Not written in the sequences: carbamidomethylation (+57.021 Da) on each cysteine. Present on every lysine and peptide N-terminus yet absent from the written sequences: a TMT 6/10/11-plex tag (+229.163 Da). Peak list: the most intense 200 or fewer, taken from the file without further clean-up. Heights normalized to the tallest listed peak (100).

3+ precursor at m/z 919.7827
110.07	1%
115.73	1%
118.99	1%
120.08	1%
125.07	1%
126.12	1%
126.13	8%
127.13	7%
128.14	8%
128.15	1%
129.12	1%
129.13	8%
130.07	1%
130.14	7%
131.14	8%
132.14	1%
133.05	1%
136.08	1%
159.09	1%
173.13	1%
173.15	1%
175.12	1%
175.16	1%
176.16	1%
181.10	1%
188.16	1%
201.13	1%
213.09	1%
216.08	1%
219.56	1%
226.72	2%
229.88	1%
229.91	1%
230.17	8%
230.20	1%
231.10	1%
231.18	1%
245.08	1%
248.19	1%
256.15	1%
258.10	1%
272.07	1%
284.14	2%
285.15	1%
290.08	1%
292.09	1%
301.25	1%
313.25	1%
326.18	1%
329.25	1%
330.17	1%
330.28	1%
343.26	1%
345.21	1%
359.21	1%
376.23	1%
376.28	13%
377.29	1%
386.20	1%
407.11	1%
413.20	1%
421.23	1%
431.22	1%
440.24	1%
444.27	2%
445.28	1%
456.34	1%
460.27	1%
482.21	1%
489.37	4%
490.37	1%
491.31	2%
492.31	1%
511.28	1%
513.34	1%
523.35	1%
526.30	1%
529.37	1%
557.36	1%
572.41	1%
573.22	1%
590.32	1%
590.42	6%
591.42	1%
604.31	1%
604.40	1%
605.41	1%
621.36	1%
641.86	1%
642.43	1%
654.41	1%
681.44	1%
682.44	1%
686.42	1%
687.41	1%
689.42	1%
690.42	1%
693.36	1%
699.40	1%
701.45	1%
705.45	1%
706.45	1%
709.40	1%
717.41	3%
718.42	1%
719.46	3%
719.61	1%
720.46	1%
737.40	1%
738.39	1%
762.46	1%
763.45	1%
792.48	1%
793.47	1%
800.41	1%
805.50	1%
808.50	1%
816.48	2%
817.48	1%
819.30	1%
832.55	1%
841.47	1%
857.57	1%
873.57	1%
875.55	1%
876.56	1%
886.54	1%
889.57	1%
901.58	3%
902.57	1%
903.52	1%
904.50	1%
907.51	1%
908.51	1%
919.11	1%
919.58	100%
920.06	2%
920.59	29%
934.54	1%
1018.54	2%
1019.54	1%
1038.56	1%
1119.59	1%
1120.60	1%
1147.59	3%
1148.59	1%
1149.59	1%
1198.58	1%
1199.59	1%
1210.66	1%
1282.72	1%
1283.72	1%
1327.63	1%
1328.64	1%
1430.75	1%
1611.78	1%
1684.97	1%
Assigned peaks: 376.28 y1, 491.31 y2, 604.40 y3, 705.45 y4, 792.48 y5, 907.51 y6, 1038.56 y7, 1198.58 y8, 1327.63 y9, 359.21 b1, 460.27 b2, 604.31 b4, 717.41 b5, 816.48 b6, 903.52 b7, 1018.54 b8, 1147.59 b9, 1430.75 b11, 699.40 b5-H2O, 689.42 a5, 1119.59 a9, 330.17 int. TID, 407.11 int. CMD, 413.20 int. EPW, 573.22 int. PWEC, 819.30 int. PWECMD, 133.05 Imm-C(cam), 159.09 Imm-W, 230.17 intact tag, 126.12 tag reporter, 126.13 tag reporter, 127.13 tag reporter, 128.14 tag reporter, 129.12 tag reporter, 129.13 tag reporter, 130.14 tag reporter, 131.14 tag reporter, 132.14 tag reporter isotope, 231.18 intact tag isotope, 377.29 y1 isotope, 492.31 y2 isotope, 605.41 y3 isotope, 706.45 y4 isotope, 718.42 b5 isotope, 793.47 y5 isotope, 817.48 b6 isotope, 908.51 y6 isotope, 1019.54 b8 isotope, 1120.60 a9 isotope, 1148.59 b9 isotope, 1149.59 b9 2nd isotope, 1199.59 y8 isotope, 1328.64 y9 isotope
Peptide call: ETGSLVSDEPWECMDSTIDK
Assignment confidence: near certain, 99%
Modified residues: only the fixed ones | Chemical formula: C111[13C]8H187N25[15N]2O43S2 | Calculated mass: 2756.2927 Da | Precursor error: +12.2 ppm | Share of listed intensity explained: 35% | Cleavages seen: 17 of 19 | Order not fixed by the main ion series: G3-S4, P10-W11
Likely interfering peptide: LIWYEDGSQPPCLASEVGTNNCICPAHK, 4+, precursor 919.47. Ions: 456.34 b2, 513.34 y2, 642.43 b3, 681.44 y4, 805.50 b4, 841.47 y5, 934.54 b5

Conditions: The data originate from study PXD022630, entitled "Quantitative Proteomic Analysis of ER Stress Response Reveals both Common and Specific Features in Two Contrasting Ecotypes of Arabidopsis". Species sampled: Arabidopsis thaliana. Sample details: material: whole seedlings. Protease: trypsin. Fragmentation: HCD; instrument: Q Exactive.